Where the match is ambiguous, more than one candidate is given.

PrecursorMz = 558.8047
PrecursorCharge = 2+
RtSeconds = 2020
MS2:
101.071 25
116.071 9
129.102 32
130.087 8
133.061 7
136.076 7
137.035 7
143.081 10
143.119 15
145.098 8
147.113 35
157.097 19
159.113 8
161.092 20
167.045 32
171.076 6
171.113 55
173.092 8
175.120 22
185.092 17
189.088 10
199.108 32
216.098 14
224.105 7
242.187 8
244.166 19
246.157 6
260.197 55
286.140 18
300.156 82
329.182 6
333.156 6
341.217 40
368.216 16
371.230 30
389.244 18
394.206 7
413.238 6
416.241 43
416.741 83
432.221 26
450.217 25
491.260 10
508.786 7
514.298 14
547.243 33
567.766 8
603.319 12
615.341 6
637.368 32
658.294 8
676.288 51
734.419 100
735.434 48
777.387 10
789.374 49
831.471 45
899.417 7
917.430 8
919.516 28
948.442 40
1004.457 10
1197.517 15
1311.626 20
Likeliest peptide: TPSPPPAQPPK (confidence 99%)
Modifications: none; Precursor error: -2.4 ppm; Intensity explained: 34%; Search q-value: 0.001; Species: Drosophila melanogaster; Precursor neutral mass: 1115.595 Da
Annotation:
734.42	y7
171.11	a2
831.47	y8
416.24	y8^2
341.22	y3
147.11	y1
637.37	y6
199.11	b2
129.10	y1-18
101.07	imm(Q)
244.17	y2
286.14	b3
491.26	int(PPPAQ)
130.09	y1-17
394.21	int(PPAQ)
Likely interfering peptide: ISQLEDGEAR (2+), giving y1 175.12, y2 246.16, b3 329.18, y4 432.22, y6 676.29, y7 789.37, y8 917.43

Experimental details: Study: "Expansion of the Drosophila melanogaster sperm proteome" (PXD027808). The sample originates from Drosophila melanogaster. Experimental condition: strain: w1118; material: sperm from seminal vesicles; time: 7 days old; medium: cornmeal medium. Digestion of the proteins employed trypsin. Spectra from Q Exactive.